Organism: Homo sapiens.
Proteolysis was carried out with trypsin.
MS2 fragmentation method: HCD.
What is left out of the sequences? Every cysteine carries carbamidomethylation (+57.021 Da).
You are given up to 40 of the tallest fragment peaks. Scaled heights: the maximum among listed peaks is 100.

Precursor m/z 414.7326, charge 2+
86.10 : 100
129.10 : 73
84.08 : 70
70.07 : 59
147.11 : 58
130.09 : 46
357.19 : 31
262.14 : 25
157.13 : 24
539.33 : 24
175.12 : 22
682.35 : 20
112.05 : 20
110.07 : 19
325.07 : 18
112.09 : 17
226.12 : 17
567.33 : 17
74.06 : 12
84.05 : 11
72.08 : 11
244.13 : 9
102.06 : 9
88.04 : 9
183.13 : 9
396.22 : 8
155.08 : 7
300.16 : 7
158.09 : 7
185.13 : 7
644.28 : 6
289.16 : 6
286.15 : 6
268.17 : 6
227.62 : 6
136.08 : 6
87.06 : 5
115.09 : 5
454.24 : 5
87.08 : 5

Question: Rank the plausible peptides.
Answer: REAPIDK
Certainty: 95%

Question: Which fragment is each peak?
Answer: 147.11: y1 +K, 262.14: y2 +D, 286.15: b2 +RE, 357.19: b3 +A, 454.24: b4 +P, 227.62: b4^2+, 567.33: b5 +I, 682.35: b6 +D, 129.10: y1-H2O, 130.09: y1-NH3, 244.13: y2-H2O, 539.33: a5, 70.07: immonium P, 84.05: immonium E-H2O, 84.08: immonium K-NH3, 86.10: immonium L/I, 88.04: immonium D, 102.06: immonium E, 112.09: immonium R-NH3